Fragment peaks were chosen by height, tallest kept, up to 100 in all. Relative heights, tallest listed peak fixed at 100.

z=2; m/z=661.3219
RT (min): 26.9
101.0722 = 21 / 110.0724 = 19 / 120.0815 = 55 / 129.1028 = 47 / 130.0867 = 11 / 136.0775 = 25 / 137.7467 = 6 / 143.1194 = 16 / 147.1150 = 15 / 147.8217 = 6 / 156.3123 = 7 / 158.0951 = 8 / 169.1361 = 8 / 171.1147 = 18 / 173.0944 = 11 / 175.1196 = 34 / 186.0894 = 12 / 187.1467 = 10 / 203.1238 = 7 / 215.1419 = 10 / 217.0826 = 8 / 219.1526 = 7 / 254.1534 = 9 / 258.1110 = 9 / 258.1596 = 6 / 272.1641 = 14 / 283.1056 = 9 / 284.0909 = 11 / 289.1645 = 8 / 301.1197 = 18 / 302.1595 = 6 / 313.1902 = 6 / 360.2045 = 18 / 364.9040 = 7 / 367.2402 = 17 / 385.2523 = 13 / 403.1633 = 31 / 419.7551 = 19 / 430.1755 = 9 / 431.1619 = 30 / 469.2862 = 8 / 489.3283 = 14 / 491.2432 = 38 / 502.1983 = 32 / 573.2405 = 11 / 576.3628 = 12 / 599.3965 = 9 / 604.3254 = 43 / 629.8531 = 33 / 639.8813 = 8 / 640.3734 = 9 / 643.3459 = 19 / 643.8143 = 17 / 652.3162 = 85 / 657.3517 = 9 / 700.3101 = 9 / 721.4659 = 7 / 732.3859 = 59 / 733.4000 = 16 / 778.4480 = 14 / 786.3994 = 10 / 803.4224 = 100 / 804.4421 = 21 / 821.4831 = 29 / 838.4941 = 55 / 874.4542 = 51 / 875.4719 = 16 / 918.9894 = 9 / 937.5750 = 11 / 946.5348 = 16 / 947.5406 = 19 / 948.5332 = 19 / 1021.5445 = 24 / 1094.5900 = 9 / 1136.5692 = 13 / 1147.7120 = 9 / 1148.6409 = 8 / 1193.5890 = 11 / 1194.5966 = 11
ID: QGDFAAQIMANR
Estimated probability: 0.99
Elemental formula: C55H88N18O18S | Share of listed intensity explained: 49%
Peak assignments: 101.0722 = a1, 120.0815 = immonium F, 158.0951 = a2, 175.1196 = y1, 186.0894 = b2, 283.1056 = b3-18, 284.0909 = b3-17, 289.1645 = y2, 301.1197 = b3, 313.1902 = AQI internal, 360.2045 = y3, 430.1755 = b4-18, 431.1619 = b4-17, 491.2432 = y4, 502.1983 = b5-17, 573.2405 = b6-17, 604.3254 = y5, 652.3162 = precursor-18^2+, 700.3101 = b7-18, 732.3859 = y6, 786.3994 = y7-17, 803.4224 = y7, 874.4542 = y8, 1021.5445 = y9, 1136.5692 = y10, 1193.5890 = y11, 1194.5966 = y11 M+1

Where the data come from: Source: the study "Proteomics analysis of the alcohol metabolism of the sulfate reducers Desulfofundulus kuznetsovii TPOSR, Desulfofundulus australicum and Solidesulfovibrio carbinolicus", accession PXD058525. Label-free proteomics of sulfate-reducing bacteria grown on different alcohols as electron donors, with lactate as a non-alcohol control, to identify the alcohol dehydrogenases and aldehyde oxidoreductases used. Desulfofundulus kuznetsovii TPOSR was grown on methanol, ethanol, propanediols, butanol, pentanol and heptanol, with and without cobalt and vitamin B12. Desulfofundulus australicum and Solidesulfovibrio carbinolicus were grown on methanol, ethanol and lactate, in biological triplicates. Experimental condition: material: cells; genotype: wild type; treatment: electron donor: ethanol; dose: 20 mM; medium: sulfate basal medium with cobalt and vitamin B12; time: mid-exponential phase. Proteolysis was carried out with trypsin. Fragment spectra were generated by HCD and measured on Orbitrap Exploris 480.